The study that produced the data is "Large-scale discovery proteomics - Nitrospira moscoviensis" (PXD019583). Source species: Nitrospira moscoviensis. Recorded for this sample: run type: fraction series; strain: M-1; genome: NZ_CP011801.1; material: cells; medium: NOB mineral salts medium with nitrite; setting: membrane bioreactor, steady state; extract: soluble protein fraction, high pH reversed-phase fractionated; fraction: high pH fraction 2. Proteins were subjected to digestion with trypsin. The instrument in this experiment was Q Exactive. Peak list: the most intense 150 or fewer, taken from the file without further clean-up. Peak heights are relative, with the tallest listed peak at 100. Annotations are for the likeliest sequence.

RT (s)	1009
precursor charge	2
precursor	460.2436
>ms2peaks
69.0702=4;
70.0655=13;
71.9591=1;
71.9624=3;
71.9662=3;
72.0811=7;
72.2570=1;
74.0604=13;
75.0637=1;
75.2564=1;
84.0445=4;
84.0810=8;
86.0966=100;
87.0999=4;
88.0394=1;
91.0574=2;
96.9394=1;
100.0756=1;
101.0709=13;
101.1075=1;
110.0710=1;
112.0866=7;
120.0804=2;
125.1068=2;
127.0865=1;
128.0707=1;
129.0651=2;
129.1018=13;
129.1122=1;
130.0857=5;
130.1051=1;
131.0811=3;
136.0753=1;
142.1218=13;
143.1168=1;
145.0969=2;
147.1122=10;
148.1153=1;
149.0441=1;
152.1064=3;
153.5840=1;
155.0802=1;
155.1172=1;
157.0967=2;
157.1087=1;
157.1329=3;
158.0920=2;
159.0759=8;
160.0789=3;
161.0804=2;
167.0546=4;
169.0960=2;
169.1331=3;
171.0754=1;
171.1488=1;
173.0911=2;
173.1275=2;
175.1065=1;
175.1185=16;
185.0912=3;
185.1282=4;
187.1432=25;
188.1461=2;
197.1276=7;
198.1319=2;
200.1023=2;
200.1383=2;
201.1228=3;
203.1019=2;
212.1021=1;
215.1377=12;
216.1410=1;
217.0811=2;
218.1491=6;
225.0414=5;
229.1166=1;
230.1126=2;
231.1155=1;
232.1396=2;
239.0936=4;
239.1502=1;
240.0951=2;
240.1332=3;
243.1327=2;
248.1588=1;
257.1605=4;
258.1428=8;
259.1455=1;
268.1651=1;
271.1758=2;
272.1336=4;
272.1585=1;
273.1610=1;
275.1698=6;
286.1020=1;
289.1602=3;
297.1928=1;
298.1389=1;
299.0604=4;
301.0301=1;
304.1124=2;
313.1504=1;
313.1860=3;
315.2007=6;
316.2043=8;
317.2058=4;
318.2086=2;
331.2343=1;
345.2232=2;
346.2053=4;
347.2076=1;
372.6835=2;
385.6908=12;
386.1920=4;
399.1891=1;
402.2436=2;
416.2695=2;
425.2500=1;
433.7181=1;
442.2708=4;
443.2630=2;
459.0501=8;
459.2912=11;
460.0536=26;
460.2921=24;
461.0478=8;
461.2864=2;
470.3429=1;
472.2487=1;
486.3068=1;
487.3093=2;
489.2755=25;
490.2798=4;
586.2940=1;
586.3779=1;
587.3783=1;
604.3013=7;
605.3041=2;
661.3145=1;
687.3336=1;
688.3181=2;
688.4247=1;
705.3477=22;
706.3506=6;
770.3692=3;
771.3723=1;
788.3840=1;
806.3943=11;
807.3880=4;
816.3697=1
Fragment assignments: 175.1185 y1 +R | 289.1602 y2 +N | 402.2436 y3 +I | 489.2755 y4 +S | 604.3013 y5 +D | 705.3477 y6 +T | 806.3943 y7 +T | 215.1377 b2 +IT | 157.1087 y1-H2O | 158.0920 y1-NH3 | 272.1336 y2-NH3 | 472.2487 y4-NH3 | 586.2940 y5-H2O | 687.3336 y6-H2O | 688.3181 y6-NH3 | 788.3840 y7-H2O | 197.1276 b2-H2O | 187.1432 a2 | 173.1275 int SI-CO | 175.1065 int TT-CO | 185.0912 int TT-H2O | 201.1228 int SI | 203.1019 int TT | 217.0811 int TD | 286.1020 int TDS-H2O | 304.1124 int TDS | 74.0604 imm T | 86.0966 imm L/I | 88.0394 imm D | 112.0866 imm R-NH3 | 129.1122 imm R | 75.0637 imm T+i | 87.0999 imm L/I+i | 188.1461 a2+i | 198.1319 b2-H2O+i | 216.1410 b2+i | 490.2798 y4+i | 605.3041 y5+i | 706.3506 y6+i
Match: ITTDSINR
Confidence: confident, 99%
Modifications: none
Chemical formula: C37H66N12O15
Explained intensity: 44%
Bonds covered: 7 of 7
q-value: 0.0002
Organism: Nitrospira moscoviensis
Stretches of unproven order: none